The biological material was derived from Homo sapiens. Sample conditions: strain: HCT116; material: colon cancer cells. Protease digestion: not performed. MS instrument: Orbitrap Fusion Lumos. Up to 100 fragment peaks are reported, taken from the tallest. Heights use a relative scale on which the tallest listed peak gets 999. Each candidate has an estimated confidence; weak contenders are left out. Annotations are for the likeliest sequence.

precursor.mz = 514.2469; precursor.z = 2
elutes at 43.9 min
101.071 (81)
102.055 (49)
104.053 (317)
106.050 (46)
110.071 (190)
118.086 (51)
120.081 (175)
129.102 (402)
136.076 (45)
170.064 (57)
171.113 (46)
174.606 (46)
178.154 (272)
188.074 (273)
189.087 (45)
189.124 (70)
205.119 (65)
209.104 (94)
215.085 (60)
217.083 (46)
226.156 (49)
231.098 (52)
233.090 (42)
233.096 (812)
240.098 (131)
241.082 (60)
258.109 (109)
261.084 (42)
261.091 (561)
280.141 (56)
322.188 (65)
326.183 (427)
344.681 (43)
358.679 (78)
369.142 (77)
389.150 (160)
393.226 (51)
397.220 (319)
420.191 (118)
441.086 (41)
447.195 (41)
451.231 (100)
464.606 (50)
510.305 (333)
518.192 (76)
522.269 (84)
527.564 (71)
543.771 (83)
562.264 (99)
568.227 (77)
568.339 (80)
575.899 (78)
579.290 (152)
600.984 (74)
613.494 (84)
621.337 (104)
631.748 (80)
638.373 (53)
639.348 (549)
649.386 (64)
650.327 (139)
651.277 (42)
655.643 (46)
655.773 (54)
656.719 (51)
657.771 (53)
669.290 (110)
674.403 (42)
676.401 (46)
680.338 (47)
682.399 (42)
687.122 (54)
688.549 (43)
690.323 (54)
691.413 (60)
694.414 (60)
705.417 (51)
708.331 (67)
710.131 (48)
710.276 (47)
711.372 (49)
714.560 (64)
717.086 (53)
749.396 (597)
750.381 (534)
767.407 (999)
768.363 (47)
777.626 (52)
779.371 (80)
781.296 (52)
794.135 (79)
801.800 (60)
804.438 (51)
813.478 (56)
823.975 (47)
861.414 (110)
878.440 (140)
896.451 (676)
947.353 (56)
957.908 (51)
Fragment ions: y1 at 118.086; y2 at 189.124; y3 at 326.183; y4 at 397.220; y5 at 510.305; y6 at 639.348; y7 at 767.407; y8 at 896.451; b2 at 261.091; b3 at 389.150; b4 at 518.192; b7^2+ at 420.191; y2-H2O at 171.113; y6-H2O at 621.337; y7-H2O at 749.396; y7-NH3 at 750.381; y8-H2O at 878.440; b8-NH3^2+ at 447.195; a2 at 233.096; AH internal at 209.104; EQ-H2O internal at 240.098; EQ internal at 258.109; AHA internal at 280.141; LAH internal at 322.188; LAHA internal at 393.226; ELAH internal at 451.231; imm. Q at 101.071; imm. E at 102.055; imm. M at 104.053; imm. H at 110.071
Match: MEQELAHAV
Estimated confidence: high, 99%
Competing matches: -
Modifications: none | Formula: C43H70N12O15S | Precursor mass error: -1.2 ppm | Intensity explained: 60% | Backbone bonds with an ion: 8 of 8 | Organism: Homo sapiens | Measured neutral mass: 1026.479 Da | Order taken from the database: none